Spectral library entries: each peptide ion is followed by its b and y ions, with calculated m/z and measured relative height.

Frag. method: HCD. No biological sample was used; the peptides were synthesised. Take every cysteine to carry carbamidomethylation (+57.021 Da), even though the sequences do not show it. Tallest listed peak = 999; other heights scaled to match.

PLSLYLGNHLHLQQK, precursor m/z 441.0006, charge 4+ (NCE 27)
peak 775.926 43 "y13 2+"
peak 766.457 63 "y6"
peak 732.410 52 "y12 2+"
peak 675.867 263 "y11 2+"
peak 653.373 122 "y5"
peak 594.336 578 "y10 2+"
peak 574.324 251 "b5"
peak 555.314 25 "y14 3+"
peak 537.794 999 "y9 2+"
peak 517.619 25 "y13 3+"
peak 516.314 92 "y4"
peak 509.283 90 "y8 2+"
peak 488.609 12 "y12 3+"
peak 452.262 128 "y7 2+"
peak 450.914 33 "y11 3+"
peak 411.260 259 "b4"
peak 403.230 34 "y3"
peak 396.560 96 "y10 3+"
peak 383.732 19 "y6 2+"
peak 358.865 49 "y9 3+"
peak 339.858 13 "y8 3+"
peak 298.176 180 "b3"
peak 275.171 40 "y2"
peak 258.661 12 "y4 2+"
peak 211.144 115 "b2"
peak 147.113 71 "y1"

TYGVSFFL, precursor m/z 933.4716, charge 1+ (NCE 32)
peak 802.377 7 "b7"
peak 655.309 32 "b6"
peak 513.271 9 "y4"
peak 508.240 54 "b5"
peak 426.239 19 "y3"
peak 421.208 74 "b4"
peak 322.140 999 "b3"
peak 279.170 421 "y2"
peak 265.118 520 "b2"
peak 132.102 8 "y1"

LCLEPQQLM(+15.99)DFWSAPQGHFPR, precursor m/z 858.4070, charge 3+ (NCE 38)
peak 1444.676 116 "y12"
peak 1329.649 174 "y11"
peak 1182.580 291 "y10"
peak 1029.486 27 "y17 2+"
peak 996.501 531 "y9"
peak 909.469 226 "y8"
peak 869.419 27 "b7"
peak 838.432 787 "y7"
peak 741.379 81 "y6"
peak 741.360 81 "b6"
peak 665.328 55 "y11 2+"
peak 613.320 165 "y5"
peak 591.794 18 "y10 2+"
peak 556.299 73 "y4"
peak 516.249 66 "b4"
peak 455.238 33 "y8 2+"
peak 419.720 155 "y7 2+"
peak 419.240 175 "y3"
peak 387.206 175 "b3"
peak 371.193 18 "y6 2+"
peak 274.122 999 "b2"
peak 272.172 308 "y2"
peak 175.119 129 "y1"